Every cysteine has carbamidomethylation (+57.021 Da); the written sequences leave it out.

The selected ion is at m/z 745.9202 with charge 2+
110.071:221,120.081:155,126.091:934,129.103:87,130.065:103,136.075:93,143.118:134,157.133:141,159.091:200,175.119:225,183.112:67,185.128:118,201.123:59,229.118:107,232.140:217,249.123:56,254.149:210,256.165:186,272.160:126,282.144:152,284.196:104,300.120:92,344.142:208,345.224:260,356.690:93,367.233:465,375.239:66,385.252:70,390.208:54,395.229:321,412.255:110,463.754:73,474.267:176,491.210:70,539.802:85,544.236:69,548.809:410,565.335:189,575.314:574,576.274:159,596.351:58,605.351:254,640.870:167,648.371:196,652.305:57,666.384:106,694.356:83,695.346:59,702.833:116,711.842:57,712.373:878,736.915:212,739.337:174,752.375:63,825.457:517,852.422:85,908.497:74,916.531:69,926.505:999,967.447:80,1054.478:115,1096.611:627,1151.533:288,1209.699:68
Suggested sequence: (-17.03)-QVAIK(+42.01)TLHTELGR (confidence 99%)
PTMs: cyclisation to pyroglutamate on the N-terminus and acetylation on K5
Chemical formula: C66H111N19O20
Monoisotopic mass: 1489.8253 Da
Mass error: +0.4 ppm
Share of listed intensity explained: 76%
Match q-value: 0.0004
Species: Streptomyces coelicolor
Order taken from the database: Q1-V2
Marked peaks: 110.07: Imm-H; 126.09: Imm-K(ac)-NH3; 143.12: Imm-K(ac); 157.13: int AI-CO; 175.12: y1+; 183.11: a2+; 185.13: int AI; 232.14: y2+; 254.15: a3+; 272.16: int K(+42.01)T; 282.14: b3+; 284.20: int IK(+42.01); 345.22: y3+; 356.69: y6++; 367.23: a4+; 395.23: b4+; 463.75: y8++; 474.27: y4+; 539.80: y9-H2O++; 548.81: y9++; 565.34: b5+; 575.31: y5+; 596.35: y10-H2O++; 605.35: y10++; 640.87: y11++; 648.37: b6-H2O+; 666.38: b6+; 695.35: y6-NH3+; 712.37: y6+; 736.92: parent-H2O++; 825.46: y7+; 908.50: y8-H2O+; 916.53: b8+; 926.51: y8+; 1096.61: y9+; 1209.70: y10+

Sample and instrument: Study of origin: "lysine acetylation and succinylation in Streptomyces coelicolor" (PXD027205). Organism(s): Streptomyces coelicolor. Recorded for this sample: strain: M145; material: mycelium cells; medium: TSB with 50 mM glucose; time: log phase, 2 days. Cleaved with trypsin. Spectra were recorded on Q Exactive HF-X using HCD fragmentation.